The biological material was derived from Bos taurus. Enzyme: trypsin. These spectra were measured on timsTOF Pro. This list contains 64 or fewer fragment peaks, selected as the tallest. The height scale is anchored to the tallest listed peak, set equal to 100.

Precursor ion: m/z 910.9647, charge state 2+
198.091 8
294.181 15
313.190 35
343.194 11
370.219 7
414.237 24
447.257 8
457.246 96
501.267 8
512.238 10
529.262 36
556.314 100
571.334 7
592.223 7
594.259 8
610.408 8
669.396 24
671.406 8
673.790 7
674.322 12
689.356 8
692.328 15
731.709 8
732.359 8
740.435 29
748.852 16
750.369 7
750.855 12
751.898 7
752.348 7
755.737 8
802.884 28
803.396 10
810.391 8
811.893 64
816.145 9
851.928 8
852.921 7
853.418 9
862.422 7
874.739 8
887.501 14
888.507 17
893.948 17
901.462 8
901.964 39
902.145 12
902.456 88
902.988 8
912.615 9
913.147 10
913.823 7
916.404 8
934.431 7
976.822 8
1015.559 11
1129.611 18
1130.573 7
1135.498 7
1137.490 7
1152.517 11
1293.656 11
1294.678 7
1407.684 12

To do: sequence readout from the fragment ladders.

At charge 2+, a precursor m/z of 910.9647 gives a neutral mass of 1819.915 Da.

y series, read from the C-terminus, starting from water plus a proton (19.018):
y2 294.181: +275.163 = a gap, perhaps F + K
y3 457.246: +163.065 = Y
y4 556.314: +99.068 = V
y5 669.396: +113.082 = L/I
y6 740.435: +71.039 = A
y7 887.501: +147.066 = F
y8 1015.559: +128.058 = Q
y9 1129.611: +114.052 = N
y11 1407.684: +278.073 = a gap, perhaps D + Y, or M + M(+15.99)
From the last y ion up to MH+: 413.24 = a gap, left open

With a proton (1.007) as the starting point, the b ladder from the N-terminus reads:
b? 313.190: +312.183 = a gap consistent with R + R
b? 414.237: +101.047 = T
b? 529.262: +115.025 = D
b? 692.328: +163.066 = Y
b? 934.431: +242.103 = a gap, perhaps N + Q
b? 1152.517: +218.086 = a gap, perhaps A + F, or A + M(+15.99), or M + S

These singly charged ions give only part of the sequence: [312.183]TDYNQFALVY[275.163]. Leu and Ile weigh the same, so both are written L.

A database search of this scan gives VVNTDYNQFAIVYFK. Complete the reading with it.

VVN accounts for the 312.183 gap (calc. 312.180).
FK accounts for the 275.163 gap (calc. 275.163).
Its calculated mass is 1819.914 Da, and the precursor gives 1819.915.

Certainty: 99%
Fragment annotation: y2 at 294.181; y3 at 457.246; y4 at 556.314; y5 at 669.396; y6 at 740.435; y7 at 887.501; y8 at 1015.559; y9 at 1129.611; y11 at 1407.684; y13²⁺ at 811.893; b3 at 313.190; b4 at 414.237; b5 at 529.262; b6 at 692.328; b8 at 934.431; b10 at 1152.517; y13-H2O²⁺ at 802.884; y13-NH3²⁺ at 803.396; y14-NH3²⁺ at 852.921; b5-NH3 at 512.238; b6-H2O at 674.322; b8-H2O at 916.404; b10-NH3 at 1135.498; a5 at 501.267; precursor-H2O²⁺ at 901.964; precursor-NH3²⁺ at 902.456; y14-NH3²⁺ M+1 at 853.418